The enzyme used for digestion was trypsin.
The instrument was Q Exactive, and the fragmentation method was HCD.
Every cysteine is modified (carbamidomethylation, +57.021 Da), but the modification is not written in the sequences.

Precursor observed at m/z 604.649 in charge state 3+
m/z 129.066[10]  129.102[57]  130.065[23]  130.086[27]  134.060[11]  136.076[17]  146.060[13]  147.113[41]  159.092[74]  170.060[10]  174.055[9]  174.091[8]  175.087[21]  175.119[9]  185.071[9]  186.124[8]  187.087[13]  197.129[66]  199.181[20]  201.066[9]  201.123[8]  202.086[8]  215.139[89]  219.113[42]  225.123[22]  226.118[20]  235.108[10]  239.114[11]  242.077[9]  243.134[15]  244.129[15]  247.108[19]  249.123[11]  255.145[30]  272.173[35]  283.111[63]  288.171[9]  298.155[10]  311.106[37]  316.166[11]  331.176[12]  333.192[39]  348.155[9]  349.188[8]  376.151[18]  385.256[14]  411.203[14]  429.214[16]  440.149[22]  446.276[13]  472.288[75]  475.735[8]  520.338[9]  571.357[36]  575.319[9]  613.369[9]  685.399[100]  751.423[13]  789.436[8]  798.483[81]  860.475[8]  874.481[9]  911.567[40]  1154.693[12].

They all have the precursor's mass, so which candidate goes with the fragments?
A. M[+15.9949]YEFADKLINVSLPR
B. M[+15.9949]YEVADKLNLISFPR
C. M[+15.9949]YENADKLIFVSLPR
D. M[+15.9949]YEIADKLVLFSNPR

Option A. Count the b and y ions that match: 14 for A, 5 for B, 8 for C and 5 for D.

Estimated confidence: secure
Interpreted peaks:
* 136.076 = immonium Y
* 175.119 = y1
* 247.108 = b2-CH4SO
* 255.145 = y2-NH3
* 272.173 = y2
* 283.111 = a2
* 311.106 = b2
* 348.155 = int. EFA
* 376.151 = b3-CH4SO
* 385.256 = y3
* 440.149 = b3
* 472.288 = y4
* 520.338 = y9 2+
* 571.357 = y5
* 613.369 = y11 2+
* 685.399 = y6
* 751.423 = y13 2+
* 798.483 = y7
* 911.567 = y8
* 1154.693 = y10